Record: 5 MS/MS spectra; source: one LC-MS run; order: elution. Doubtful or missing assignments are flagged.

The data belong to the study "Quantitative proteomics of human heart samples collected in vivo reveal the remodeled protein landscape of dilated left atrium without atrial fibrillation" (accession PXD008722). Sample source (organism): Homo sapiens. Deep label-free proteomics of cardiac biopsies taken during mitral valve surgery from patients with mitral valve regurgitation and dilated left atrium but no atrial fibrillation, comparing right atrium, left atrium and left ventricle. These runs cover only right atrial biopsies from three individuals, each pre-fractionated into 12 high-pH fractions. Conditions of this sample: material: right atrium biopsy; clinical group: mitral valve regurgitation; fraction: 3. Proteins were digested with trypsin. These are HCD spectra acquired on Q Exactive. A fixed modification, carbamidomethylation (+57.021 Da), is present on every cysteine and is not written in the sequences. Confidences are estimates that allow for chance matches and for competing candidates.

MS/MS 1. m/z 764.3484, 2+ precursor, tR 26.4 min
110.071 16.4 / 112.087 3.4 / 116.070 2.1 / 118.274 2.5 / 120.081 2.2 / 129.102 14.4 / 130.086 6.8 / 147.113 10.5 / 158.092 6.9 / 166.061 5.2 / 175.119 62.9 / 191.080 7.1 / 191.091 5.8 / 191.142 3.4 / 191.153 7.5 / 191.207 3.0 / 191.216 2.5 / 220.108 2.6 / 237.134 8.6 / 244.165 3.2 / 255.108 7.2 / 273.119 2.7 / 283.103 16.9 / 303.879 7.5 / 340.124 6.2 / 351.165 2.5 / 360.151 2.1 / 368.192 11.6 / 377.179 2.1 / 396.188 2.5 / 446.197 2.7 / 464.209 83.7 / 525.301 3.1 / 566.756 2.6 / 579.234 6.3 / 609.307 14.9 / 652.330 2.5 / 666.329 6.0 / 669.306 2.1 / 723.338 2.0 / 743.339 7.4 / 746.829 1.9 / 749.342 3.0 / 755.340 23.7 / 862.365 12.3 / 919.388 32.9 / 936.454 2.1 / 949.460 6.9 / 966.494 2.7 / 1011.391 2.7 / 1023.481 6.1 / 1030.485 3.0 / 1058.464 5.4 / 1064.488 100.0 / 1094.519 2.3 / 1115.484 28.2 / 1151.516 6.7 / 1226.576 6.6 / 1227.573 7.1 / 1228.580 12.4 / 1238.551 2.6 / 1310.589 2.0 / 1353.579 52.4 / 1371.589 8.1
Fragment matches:
ion	m/z
Imm-R-NH3	112.09
y1-NH3	158.09
y1	175.12
a4	255.11
y2-NH3	273.12
b4	283.10
y3-NH3	360.15
a5	368.19
y3	377.18
b5	396.19
y4-H2O	446.20
y4	464.21
y10++	566.76
y5	579.23
b7	609.31
b8	666.33
prec-H2O++	755.34
y7	862.37
y8	919.39
b10	949.46
y9-NH3	1058.46
b11	1064.49
y10-NH3	1115.48
b12	1151.52
y11-H2O	1227.57
y11-NH3	1228.58
b13	1238.55
b14	1353.58
Match: D(-18.01)GGALGRGPWDSSDR
How sure: 0.85
Could also be: none of these (confidence 0.15)

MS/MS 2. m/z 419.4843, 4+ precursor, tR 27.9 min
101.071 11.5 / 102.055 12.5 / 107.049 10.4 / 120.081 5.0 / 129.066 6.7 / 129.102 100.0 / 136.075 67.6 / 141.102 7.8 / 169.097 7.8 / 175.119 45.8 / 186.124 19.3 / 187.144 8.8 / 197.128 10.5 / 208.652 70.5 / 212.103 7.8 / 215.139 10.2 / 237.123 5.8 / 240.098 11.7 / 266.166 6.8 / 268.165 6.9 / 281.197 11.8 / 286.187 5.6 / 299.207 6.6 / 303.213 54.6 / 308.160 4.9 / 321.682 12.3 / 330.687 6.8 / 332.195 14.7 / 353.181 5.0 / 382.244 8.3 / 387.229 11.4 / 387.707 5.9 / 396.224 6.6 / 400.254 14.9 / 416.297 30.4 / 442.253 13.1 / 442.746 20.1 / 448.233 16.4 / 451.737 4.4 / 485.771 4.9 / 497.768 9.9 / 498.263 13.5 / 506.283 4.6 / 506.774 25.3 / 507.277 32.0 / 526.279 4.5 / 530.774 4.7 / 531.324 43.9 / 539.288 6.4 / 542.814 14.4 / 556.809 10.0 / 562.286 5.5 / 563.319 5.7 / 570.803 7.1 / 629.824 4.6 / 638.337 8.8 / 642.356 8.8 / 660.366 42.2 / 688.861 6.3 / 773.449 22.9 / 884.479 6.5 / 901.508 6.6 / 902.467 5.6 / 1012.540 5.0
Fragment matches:
ion	m/z
Imm-Q	101.07
Imm-E	102.06
Imm-Y	136.08
b3-H2O++	141.10
b2-NH3	169.10
y1	175.12
b2	186.12
int. LT-CO	187.14
int. LT-H2O	197.13
y3++	208.65
int. T(-18.01)Q	212.10
int. LT	215.14
y4++	266.17
b3-H2O	281.20
y2-NH3	286.19
b3	299.21
y2	303.21
y5-H2O++	321.68
y5++	330.69
b4-H2O	382.24
y6++	387.23
b7++	387.71
b4	400.25
y3	416.30
y7-H2O++	442.25
y7-NH3++	442.75
b8++	451.74
y8-H2O++	506.28
y8-NH3++	506.77
y8-NH3++ iso1	507.28
y4	531.32
y9++	556.81
b5	563.32
y10-NH3++	629.82
y10++	638.34
y5-H2O	642.36
y5	660.37
y11++	688.86
y6	773.45
y7	901.51
b8	902.47
y8-NH3	1012.54
Match: GKLTYT(-18.01)QQLEDLKR
How sure: 0.85
Could also be: none of these (confidence 0.15)

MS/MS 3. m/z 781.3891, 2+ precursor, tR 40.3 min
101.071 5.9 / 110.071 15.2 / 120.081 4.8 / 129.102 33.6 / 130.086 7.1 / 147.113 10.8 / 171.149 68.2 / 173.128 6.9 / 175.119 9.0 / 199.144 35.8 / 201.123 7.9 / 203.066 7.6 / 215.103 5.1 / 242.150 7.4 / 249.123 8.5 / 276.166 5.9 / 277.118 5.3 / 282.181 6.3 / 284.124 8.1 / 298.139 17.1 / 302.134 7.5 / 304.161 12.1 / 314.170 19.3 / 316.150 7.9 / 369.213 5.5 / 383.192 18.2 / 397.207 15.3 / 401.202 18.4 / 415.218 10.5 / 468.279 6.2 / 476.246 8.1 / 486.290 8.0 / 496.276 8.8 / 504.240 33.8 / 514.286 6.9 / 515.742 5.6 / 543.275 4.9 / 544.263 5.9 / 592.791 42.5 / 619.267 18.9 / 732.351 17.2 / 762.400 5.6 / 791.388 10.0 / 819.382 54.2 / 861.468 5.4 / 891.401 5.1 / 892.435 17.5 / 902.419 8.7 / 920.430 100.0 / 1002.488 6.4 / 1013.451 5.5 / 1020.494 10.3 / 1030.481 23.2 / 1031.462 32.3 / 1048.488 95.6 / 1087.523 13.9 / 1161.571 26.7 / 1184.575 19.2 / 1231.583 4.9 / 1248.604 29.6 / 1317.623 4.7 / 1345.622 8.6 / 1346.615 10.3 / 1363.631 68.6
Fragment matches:
ion	m/z
Imm-Q	101.07
a2	171.15
int. SL-CO	173.13
y1	175.12
b2	199.14
int. SL	201.12
int. DS	203.07
int. VD	215.10
int. LQ	242.15
int. VDS-H2O	284.12
int. DSL-H2O	298.14
int. VDS	302.13
y2	304.16
b3	314.17
int. DSL	316.15
b4-H2O	383.19
b4	401.20
int. VDSL	415.22
a5	486.29
b5-H2O	496.28
y4	504.24
b5	514.29
y9-H2O++	515.74
y5	619.27
y6	732.35
y7	819.38
y8-H2O	902.42
y8	920.43
y9-H2O	1030.48
y9-NH3	1031.46
y9	1048.49
y10	1161.57
y11-NH3	1231.58
y11	1248.60
y12-H2O	1345.62
y12-NH3	1346.62
y12	1363.63
Match: VVDSLQTSLDAET(+27.99)R
How sure: 0.85
Could also be: none of these (confidence 0.15)

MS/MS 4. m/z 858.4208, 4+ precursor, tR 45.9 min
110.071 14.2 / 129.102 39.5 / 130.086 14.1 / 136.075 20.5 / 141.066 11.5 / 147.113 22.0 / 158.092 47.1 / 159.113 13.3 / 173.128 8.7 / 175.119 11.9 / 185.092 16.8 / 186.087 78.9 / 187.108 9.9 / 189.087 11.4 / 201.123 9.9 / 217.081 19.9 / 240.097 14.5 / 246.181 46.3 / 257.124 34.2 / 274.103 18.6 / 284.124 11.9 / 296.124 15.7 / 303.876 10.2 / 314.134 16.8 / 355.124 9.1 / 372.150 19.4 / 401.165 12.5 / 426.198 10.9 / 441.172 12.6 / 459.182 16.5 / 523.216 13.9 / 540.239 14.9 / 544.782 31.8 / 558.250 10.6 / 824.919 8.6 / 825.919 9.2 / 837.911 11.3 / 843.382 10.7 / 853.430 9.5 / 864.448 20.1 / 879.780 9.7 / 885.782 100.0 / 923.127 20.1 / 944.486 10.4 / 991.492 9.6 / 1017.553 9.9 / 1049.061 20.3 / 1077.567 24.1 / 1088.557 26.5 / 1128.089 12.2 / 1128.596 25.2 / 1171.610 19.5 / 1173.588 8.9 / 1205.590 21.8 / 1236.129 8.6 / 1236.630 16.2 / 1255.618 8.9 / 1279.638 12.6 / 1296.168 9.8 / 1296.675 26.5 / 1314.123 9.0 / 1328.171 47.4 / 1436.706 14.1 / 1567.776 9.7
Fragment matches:
ion	m/z
y1-H2O	129.10
y1-NH3	130.09
y1	147.11
a2	158.09
int. SV-CO	159.11
int. PS	185.09
b2	186.09
int. SV	187.11
int. ST	189.09
int. SE	217.08
b3-NH3	240.10
y2	246.18
b3	257.12
int. ADS	274.10
int. SEP-H2O	296.12
int. SEP	314.13
b4-NH3	355.12
b4	372.15
int. SEPS	401.17
b5-H2O	441.17
b5	459.18
b6-H2O	540.24
y9++	544.78
b6	558.25
y14++	837.91
y23+++	853.43
y24+++	885.78
y18++	1049.06
y19++	1077.57
y9	1088.56
y20++	1128.09
y20++ iso1	1128.60
y21++	1171.61
y22++	1236.13
y22++ iso1	1236.63
y23++	1279.64
y24-CH4SO++	1296.17
y24-CH4SO++ iso1	1296.68
y24++	1328.17
Match: NAADSVSEPSESTGPIIVKDDVEPPRVM(+15.99)MDVK with an M+2 precursor
How sure: 0.55
Could also be: NAADSVSEPSESTGPIIVKDDVEPPRVMM(+15.99)DVK with an M+2 precursor (confidence 0.40)
Localization is not certain.

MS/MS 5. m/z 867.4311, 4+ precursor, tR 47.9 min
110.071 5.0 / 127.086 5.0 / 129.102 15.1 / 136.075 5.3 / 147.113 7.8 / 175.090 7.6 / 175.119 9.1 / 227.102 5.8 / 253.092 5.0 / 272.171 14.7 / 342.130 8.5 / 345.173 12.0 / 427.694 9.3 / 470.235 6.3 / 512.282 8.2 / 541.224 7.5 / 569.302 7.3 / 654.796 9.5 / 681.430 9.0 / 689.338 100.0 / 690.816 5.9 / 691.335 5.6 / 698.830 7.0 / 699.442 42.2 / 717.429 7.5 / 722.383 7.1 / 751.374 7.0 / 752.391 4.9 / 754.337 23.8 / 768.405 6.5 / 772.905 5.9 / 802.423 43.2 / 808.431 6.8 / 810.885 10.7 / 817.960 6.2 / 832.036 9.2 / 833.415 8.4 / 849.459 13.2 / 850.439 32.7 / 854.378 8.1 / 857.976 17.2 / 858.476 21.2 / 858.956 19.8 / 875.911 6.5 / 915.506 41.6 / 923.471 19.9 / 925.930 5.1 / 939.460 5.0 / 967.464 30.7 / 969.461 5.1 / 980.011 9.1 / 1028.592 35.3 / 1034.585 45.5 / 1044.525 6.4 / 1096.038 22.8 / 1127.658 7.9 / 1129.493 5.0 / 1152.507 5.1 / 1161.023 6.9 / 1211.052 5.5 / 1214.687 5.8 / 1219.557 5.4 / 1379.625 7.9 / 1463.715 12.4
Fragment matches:
ion	m/z
Imm-H	110.07
a2	175.09
y1	175.12
int. PE	227.10
int. HD	253.09
int. PED	342.13
y5++	345.17
b8++	427.69
int. PEDAQ	541.22
b12++	654.80
y5	689.34
b14++	754.34
y13++	772.91
y6	802.42
y14++	808.43
b15++	810.89
y15-NH3++	850.44
b8	854.38
y15++	858.96
y7	915.51
y16++	923.47
b17++	925.93
b9	967.46
y17++	980.01
y8	1028.59
y9	1127.66
b22-H2O++	1161.02
b23-NH3++	1211.05
y10	1214.69
b23++	1219.56
b13	1379.63
Match: AMKDGVHDIPEDAQLETAENSSVIIIPECKR with an M+1 precursor
How sure: 0.99